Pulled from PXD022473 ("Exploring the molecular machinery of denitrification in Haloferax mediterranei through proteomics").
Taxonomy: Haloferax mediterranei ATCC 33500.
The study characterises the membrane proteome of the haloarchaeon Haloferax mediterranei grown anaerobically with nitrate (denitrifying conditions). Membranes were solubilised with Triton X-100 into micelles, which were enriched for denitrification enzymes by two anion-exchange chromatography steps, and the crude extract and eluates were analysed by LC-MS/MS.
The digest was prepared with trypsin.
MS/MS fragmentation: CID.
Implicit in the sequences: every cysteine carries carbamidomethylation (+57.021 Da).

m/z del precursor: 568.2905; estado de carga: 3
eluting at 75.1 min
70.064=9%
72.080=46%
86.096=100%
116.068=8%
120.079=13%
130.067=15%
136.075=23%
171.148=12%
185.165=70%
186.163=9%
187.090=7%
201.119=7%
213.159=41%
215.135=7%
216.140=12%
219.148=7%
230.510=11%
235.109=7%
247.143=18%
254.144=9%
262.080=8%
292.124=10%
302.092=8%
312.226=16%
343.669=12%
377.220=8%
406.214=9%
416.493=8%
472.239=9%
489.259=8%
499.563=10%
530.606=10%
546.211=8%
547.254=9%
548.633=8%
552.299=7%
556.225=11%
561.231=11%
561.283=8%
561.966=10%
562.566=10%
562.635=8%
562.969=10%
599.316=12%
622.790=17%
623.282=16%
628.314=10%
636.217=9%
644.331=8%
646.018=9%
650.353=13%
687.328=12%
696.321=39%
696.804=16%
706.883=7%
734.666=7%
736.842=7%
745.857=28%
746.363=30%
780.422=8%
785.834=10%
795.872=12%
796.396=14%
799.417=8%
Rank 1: LVVFDADGSISWTHR
Certainty: 0.99
PTMs: none | Theoretical neutral mass: 1701.8475 Da | Error: +1.3 ppm | Share of listed intensity explained: 52% | Source protein: Thioredoxin (trxA, I3R404) | Residues: 162-176 | Measured neutral mass: 1701.850 Da
Fragment assignments:
70.064=9% = ?
72.080=46% = immonium V
86.096=100% = immonium L/I
116.068=8% = ?
120.079=13% = immonium F
130.067=15% = ?
136.075=23% = ?
171.148=12% = ?
185.165=70% = a2
186.163=9% = ?
187.090=7% = ?
201.119=7% = ?
213.159=41% = b2
215.135=7% = ?
216.140=12% = ?
219.148=7% = VF-CO internal
230.510=11% = ?
235.109=7% = ?
247.143=18% = VF internal
254.144=9% = ?
262.080=8% = ?
292.124=10% = ?
302.092=8% = ?
312.226=16% = b3
343.669=12% = y5++
377.220=8% = ?
406.214=9% = ?
416.493=8% = ?
472.239=9% = y8++
489.259=8% = ?
499.563=10% = ?
530.606=10% = ?
546.211=8% = ?
547.254=9% = ?
548.633=8% = ?
552.299=7% = ?
556.225=11% = ?
561.231=11% = ?
561.283=8% = ?
561.966=10% = ?
562.566=10% = ?
562.635=8% = ?
562.969=10% = ?
599.316=12% = y4
622.790=17% = y11++
623.282=16% = ?
628.314=10% = ?
636.217=9% = ?
644.331=8% = ?
646.018=9% = ?
650.353=13% = ?
687.328=12% = y12-H2O++
696.321=39% = y12++
696.804=16% = ?
706.883=7% = ?
734.666=7% = ?
736.842=7% = y13-H2O++
745.857=28% = y13++
746.363=30% = y13++ isotope
780.422=8% = ?
785.834=10% = ?
795.872=12% = ?
796.396=14% = ?
799.417=8% = y6